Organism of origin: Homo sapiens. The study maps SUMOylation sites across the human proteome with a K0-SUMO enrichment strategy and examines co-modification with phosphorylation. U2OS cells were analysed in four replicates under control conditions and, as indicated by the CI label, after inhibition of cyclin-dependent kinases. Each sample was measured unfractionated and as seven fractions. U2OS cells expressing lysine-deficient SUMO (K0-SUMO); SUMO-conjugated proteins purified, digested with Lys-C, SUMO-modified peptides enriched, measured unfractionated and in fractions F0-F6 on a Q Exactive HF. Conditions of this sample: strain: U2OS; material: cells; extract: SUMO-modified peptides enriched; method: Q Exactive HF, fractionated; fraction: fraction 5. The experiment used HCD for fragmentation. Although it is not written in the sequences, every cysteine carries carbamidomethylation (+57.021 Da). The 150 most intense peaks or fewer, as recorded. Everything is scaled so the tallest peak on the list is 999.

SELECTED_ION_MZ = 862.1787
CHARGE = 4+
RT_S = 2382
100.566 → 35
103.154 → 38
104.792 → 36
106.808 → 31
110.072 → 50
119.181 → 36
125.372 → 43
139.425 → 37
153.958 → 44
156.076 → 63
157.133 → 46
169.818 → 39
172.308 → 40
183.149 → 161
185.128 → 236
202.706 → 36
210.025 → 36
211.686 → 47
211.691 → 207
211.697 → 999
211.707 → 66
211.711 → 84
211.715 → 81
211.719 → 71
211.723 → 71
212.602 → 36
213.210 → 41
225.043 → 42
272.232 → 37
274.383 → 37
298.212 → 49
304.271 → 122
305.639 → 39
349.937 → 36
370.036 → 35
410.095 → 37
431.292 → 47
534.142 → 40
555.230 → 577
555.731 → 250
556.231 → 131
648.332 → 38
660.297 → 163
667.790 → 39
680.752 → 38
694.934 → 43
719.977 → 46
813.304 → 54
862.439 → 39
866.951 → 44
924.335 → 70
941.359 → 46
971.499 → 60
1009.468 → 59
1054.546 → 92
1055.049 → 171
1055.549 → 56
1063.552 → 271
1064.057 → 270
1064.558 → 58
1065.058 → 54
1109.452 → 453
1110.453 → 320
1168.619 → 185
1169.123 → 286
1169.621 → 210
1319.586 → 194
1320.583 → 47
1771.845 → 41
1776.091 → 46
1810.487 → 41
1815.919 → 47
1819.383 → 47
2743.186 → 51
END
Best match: LALEQQQWLHAHHPLHSVPLPAQEDYYSH isolated at M+1 (highly likely)
Theoretical neutral mass: 3443.6800 Da | Protein's organism: Homo sapiens
Annotated peaks: 110.072: immonium H | 156.076: y1 | 157.133: a2 | 185.128: b2 | 298.212: b3 | 555.230: y9 2+ | 555.731: y9 2+ iso1 | 556.231: y9 2+ iso2 | 660.297: y11 2+ | 813.304: y6 | 924.335: y7-NH3 | 941.359: y7 | 1054.546: b18-H2O 2+ | 1055.049: b18-NH3 2+ | 1055.549: b18-NH3 2+ iso1 | 1063.552: b18 2+ | 1064.057: b18 2+ iso1 | 1064.558: b18 2+ iso2 | 1065.058: b18 2+ iso3 | 1109.452: y9 | 1110.453: y9 iso1 | 1168.619: b20 2+ | 1169.123: b20 2+ iso1 | 1169.621: b20 2+ iso2 | 1319.586: y11 | 1320.583: y11 iso1